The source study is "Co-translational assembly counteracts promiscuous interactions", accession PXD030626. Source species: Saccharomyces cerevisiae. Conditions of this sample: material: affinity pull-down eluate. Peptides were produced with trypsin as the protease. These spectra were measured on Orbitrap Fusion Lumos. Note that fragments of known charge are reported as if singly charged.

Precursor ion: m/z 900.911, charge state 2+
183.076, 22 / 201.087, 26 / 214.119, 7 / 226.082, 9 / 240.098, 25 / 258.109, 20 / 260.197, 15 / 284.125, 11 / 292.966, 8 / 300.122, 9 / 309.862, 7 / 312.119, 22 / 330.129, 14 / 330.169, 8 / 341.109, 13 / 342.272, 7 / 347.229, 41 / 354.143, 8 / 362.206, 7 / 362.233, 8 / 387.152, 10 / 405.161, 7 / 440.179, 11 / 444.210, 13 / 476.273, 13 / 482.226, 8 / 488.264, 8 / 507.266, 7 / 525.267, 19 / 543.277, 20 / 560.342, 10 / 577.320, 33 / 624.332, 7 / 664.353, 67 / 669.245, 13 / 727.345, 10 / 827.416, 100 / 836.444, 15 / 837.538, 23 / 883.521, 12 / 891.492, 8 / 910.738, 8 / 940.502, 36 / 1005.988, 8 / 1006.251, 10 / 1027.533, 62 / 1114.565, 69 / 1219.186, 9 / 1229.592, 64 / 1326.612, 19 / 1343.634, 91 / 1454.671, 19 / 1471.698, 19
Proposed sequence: EAEQNDSSLYSTESLK, probability 99%
Elemental formula: C74H117N19O33 | Calculated mass: 1799.8061 Da | Matched intensity: 74% | Bond coverage: 13 of 15 | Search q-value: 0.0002 | Species: Saccharomyces cerevisiae
Fragment ions: b(2)-H2O+ (183.076), b(2)+ (201.087), internal-EQ-H2O (240.098), internal-EQ (258.109), y(2)+ (260.197), b(3)-H2O+ (312.119), b(3)+ (330.129), internal-ESL (330.169), y(3)+ (347.229), internal-STES (405.161), b(4)-H2O+ (440.179), y(4)+ (476.273), y(5)+ (577.320), y(6)+ (664.353), b(6)-H2O+ (669.245), y(13)-H2O++ (727.345), y(7)+ (827.416), y(8)+ (940.502), y(9)+ (1027.533), y(10)+ (1114.565), y(11)+ (1229.592), y(12)-NH3+ (1326.612), y(12)+ (1343.634), y(13)-NH3+ (1454.671), y(13)+ (1471.698)